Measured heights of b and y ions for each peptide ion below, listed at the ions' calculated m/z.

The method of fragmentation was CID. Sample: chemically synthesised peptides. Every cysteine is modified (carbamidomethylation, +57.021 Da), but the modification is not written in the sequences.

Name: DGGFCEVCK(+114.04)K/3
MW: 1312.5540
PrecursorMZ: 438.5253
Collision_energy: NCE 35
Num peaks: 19
147.1128 70 y1
173.0557 110 b2
195.1290 20 y2^2+
230.0771 50 b3
275.1443 280 y3^2+
324.6785 310 y4^2+
377.1456 110 b4
389.2507 340 y2
469.2151 879 y6^2+
537.1762 140 b5
542.7493 559 y7^2+
549.2814 999 y3
571.2601 909 y8^2+
584.2315 120 b9^2+
599.7708 529 y9^2+
648.3497 300 y4
666.2188 400 b6
765.2872 40 b7
777.3923 50 y5

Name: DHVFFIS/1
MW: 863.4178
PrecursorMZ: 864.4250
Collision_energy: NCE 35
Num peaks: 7
253.0931 10 b2
352.1616 80 b3
499.2299 80 b4
612.3392 20 y5
646.2984 330 b5
749.3981 40 y6
759.3824 999 b6

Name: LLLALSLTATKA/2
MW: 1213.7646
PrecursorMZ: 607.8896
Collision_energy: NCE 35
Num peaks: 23
218.1499 10 y2
227.1754 60 b2
319.1976 10 y3
340.2595 80 b3
390.2347 70 y4
402.7449 80 y8^2+
411.2966 60 b4
438.2635 10 y9^2+
491.2824 50 y5
494.8055 40 y10^2+
524.3807 140 b5
551.3475 40 y11^2+
563.3657 999 b11^2+
611.4127 10 b6
691.3985 60 y7
724.4968 60 b7
804.4825 40 y8
825.5444 60 b8
875.5197 70 y9
896.5815 10 b9
988.6037 110 y10
997.6292 90 b10
1125.7241 20 b11

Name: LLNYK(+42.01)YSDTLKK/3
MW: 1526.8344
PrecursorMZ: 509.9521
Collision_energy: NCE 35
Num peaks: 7
227.1754 70 b2
341.2183 10 b3
594.3190 40 y9^2+
651.3405 999 y10^2+
674.3872 10 b5
691.3985 20 y6
707.8824 200 y11^2+

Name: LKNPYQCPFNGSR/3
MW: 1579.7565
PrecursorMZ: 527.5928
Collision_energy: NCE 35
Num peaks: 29
175.1190 20 y1
217.1113 20 y4^2+
227.1446 10 b4^2+
242.1863 120 b2
319.1725 50 y3
339.1719 250 y6^2+
356.2292 70 b3
372.7056 70 b6^2+
419.1872 240 y7^2+
433.2154 140 y4
452.7209 290 b7^2+
453.2820 120 b4
483.2165 100 y8^2+
501.2473 30 b8^2+
564.7482 40 y9^2+
574.7815 40 b9^2+
580.2838 60 y5
613.2746 220 y10^2+
616.3453 50 b5
631.8030 50 b10^2+
660.3137 160 b11^2+
670.2960 999 y11^2+
677.3365 509 y6
703.8297 20 b12^2+
734.3435 200 y12^2+
744.4039 90 b6
837.3672 110 y7
904.4346 80 b7
965.4258 20 y8

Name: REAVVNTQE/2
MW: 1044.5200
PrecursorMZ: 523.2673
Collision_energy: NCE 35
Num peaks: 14
276.1190 259 y2
335.1876 111 b6^2+
357.1881 74 b3
377.1667 592 y3
385.7114 296 b7^2+
449.7407 592 b8^2+
456.2565 777 b4
491.2096 925 y4
555.3250 999 b5
590.2780 481 y5
669.3679 518 b6
689.3464 37 y6
770.4155 518 b7
898.4741 592 b8

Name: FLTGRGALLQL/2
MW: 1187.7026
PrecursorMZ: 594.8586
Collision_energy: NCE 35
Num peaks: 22
260.1605 120 y2
261.1598 80 b2
288.1686 30 b5^2+
362.2074 30 b3
373.2445 120 y3
408.7400 20 b8^2+
464.7823 170 y9^2+
465.2820 170 b9^2+
486.3286 110 y4
521.3244 280 y10^2+
529.3113 999 b10^2+
557.3657 50 y5
575.3300 80 b5
614.3872 30 y6
632.3515 40 b6
703.3886 250 b7
770.4883 10 y7
816.4727 360 b8
827.5098 70 y8
928.5574 240 y9
929.5567 629 b9
1057.6152 30 b10